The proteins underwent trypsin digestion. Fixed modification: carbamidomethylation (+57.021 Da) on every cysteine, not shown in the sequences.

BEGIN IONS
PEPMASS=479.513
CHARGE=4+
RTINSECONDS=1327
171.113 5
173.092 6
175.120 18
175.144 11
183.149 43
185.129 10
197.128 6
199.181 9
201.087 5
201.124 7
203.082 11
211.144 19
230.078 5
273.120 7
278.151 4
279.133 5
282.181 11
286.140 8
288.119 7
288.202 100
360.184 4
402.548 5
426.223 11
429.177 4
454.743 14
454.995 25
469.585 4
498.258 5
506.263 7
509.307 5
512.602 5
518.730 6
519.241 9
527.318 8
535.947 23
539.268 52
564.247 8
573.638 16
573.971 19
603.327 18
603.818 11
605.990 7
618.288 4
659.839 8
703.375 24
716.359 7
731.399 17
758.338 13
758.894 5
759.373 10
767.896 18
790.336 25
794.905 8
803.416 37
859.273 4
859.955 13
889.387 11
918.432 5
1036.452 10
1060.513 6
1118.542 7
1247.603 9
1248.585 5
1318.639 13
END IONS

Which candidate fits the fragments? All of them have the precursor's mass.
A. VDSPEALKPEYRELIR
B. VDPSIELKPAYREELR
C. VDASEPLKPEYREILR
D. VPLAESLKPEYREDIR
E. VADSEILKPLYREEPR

Candidate D. Match counts for b and y ions: 3 for A, 3 for B, 4 for C, 13 for D and 4 for E.

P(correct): 0.99
Identified fragments:
m/z 173.09: int AE-CO
m/z 175.12: y1
m/z 183.15: int PL-CO
m/z 185.13: int LA
m/z 197.13: b2
m/z 201.09: int AE
m/z 201.12: int SL
m/z 211.14: int PL
m/z 282.18: int PLA
m/z 288.12: int AES
m/z 288.20: y2
m/z 402.55: y9+++
m/z 426.22: y6++
m/z 454.74: y15++++
m/z 455.00: y15++++ M+1
m/z 498.26: int PLAES
m/z 535.95: y13+++
m/z 539.27: y8++
m/z 573.64: y14+++
m/z 573.97: y14+++ M+1
m/z 605.99: y15+++
m/z 703.38: y11++
m/z 758.89: y12-H2O++
m/z 767.90: y12++
m/z 790.34: int PEYRED
m/z 794.91: y13-NH3++
m/z 803.42: y13++
m/z 859.96: y14++
m/z 1060.51: y8-NH3